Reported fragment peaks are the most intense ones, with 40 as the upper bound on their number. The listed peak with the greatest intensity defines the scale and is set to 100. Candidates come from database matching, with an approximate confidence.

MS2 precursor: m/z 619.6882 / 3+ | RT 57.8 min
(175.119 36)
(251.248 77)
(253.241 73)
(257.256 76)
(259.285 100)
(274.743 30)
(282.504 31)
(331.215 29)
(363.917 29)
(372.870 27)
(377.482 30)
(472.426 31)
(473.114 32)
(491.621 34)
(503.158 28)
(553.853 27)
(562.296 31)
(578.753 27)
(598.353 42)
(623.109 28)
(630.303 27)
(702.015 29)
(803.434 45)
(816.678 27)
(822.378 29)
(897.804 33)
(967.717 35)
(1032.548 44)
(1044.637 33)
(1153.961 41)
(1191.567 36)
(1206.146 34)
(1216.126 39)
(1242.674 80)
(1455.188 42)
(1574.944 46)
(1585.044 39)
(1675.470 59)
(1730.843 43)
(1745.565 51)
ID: [TMT6plex]-TGARPIGTAIQGGTATR
Confidence: 90%
Intensity explained: 19%; Observed mass: 1856.043 Da
Peak identities:
175.119 → y1
331.215 → b1
562.296 → y6
598.353 → b4-17
803.434 → y8
1032.548 → y11
1242.674 → y13

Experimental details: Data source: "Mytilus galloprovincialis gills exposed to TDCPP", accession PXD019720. The biological material was derived from Mytilus galloprovincialis. Recorded for this sample: run type: fraction series; material: gills; mixed conditions: control, solvent control (acetone) and TDCPP 10 µg/L at 7 and 28 days; extract: high pH reversed-phase peptide fraction; fraction: fraction 8. Digestion protease: trypsin. The instrument was LTQ Orbitrap Elite.